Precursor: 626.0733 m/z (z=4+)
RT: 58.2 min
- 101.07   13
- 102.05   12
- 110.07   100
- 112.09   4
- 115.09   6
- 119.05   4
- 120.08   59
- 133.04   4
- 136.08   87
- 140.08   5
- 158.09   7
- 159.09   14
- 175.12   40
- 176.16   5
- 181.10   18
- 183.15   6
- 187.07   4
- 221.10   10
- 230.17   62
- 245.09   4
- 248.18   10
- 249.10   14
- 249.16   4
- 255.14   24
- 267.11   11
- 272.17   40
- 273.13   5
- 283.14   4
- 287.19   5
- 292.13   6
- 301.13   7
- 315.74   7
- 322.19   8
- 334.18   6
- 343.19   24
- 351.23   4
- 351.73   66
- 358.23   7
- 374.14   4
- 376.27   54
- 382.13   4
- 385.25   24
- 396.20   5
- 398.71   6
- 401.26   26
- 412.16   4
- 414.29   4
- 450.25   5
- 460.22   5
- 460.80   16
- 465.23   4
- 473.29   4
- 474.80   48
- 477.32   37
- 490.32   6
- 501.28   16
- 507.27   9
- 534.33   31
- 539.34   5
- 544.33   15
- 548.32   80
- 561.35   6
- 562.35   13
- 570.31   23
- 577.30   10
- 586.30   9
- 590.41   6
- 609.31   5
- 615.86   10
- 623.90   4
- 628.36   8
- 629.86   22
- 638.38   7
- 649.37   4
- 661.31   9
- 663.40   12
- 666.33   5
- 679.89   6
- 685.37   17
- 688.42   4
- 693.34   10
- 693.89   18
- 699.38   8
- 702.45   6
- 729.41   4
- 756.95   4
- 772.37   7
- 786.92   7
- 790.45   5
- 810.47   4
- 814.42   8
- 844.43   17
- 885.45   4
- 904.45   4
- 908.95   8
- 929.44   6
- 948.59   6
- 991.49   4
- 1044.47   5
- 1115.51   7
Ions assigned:
- 175.12: y1 +R
- 272.17: y2 +P
- 385.25: y3 +I
- 685.37: y5 +HY
- 343.19: y5^2
- 814.42: y6 +E
- 929.44: y7 +D
- 465.23: y7^2
- 1044.47: y8 +D
- 1115.51: y9 +A
- 702.45: b2 +[TMT6plex]-K[TMT6plex]D
- 351.73: b2^2
- 401.26: b3^2 +V
- 948.59: b4 +F
- 474.80: b4^2
- 629.86: b6^2 +FY
- 693.89: b7^2 +Q
- 729.41: b8^2 +A
- 786.92: b9^2 +D
- 844.43: b10^2 +D
- 908.95: b11^2 +E
- 158.09: y1-NH3
- 255.14: y2-NH3
- 398.71: y6-H2O^2
- 187.07: internal-AD
- 249.10: internal-EH-H2O
- 267.11: internal-EH
- 273.13: internal-HY-CO
- 292.13: internal-YQ
- 301.13: internal-HY
- 382.13: internal-DEH
- 101.07: imm(Q)
- 102.05: imm(E)
- 110.07: imm(H)
- 112.09: imm(R-NH3)
- 120.08: imm(F)
- 136.08: imm(Y)
- 230.17: cleaved tag
Match: [TMT6plex]-K[TMT6plex]DVFFYQADDEHYIPR
Estimated probability: 0.99
Monoisotopic mass: 2500.2793 Da
Precursor mass error: -6.1 ppm
Explained intensity: 57%
Backbone bonds with an ion: 12 of 15
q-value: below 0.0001

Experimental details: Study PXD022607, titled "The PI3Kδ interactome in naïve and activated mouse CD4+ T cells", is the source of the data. organism=Mus musculus. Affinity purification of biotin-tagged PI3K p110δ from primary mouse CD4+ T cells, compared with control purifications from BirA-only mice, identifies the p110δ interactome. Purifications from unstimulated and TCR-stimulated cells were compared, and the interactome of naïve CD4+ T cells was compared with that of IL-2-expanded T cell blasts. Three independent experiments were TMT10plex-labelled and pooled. Recorded for this sample: material: CD4+ T cell blasts; extract: streptavidin affinity purification; mixed: p110δ-AviTag vs control pull-down, unstimulated vs TCR-stimulated. The sample was digested using trypsin. For these measurements the instrument was Q Exactive Plus and fragmentation was done by HCD.